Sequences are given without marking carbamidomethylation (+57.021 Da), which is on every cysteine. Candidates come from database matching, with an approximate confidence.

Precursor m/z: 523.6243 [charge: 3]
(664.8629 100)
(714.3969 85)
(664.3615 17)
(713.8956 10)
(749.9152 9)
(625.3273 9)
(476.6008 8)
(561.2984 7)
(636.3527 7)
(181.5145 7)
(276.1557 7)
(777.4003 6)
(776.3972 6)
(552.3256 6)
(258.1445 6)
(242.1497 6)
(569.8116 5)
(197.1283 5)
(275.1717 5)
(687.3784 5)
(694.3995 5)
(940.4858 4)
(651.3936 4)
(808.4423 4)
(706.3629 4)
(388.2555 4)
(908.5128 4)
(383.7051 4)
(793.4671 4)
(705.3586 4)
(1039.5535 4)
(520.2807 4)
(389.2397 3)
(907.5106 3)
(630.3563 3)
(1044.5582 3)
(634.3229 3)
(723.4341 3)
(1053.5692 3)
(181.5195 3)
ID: AAVGARPAVAANMLEK [99%]
PTMs: none | Molecular formula: C67H117N21O20S | Monoisotopic mass: 1567.8504 Da | Share of listed intensity explained: 19% | Bonds covered: 9 of 15 | Protein match: adenylate kinase (CHLRE_12g519950v5, A0A2K3D425) | Location: 2352-2367
Ion assignments:
242.1497  b3
258.1445  y2-H2O
276.1557  y2
389.2397  y3
520.2807  y4
634.3229  y5
664.3615  y13²⁺
694.3995  b8
705.3586  y6
713.8956  y14²⁺
776.3972  y7
793.4671  b9

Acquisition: The material is from Chlamydomonas reinhardtii. Recorded for this sample: strain: CC-4422 (dhc1b-3, mt+); genotype: dhc1b-3 temperature-sensitive dynein-2 heavy chain mutant; material: cilia; treatment: 34 °C for 10 hours, in situ DSSO cross-linking; medium: Tris-acetate-phosphate (TAP); extract: DSSO cross-linked peptides, size exclusion chromatography fraction; fraction: SEC C4. Proteins were subjected to digestion with trypsin. The instrument in this experiment was Orbitrap Eclipse.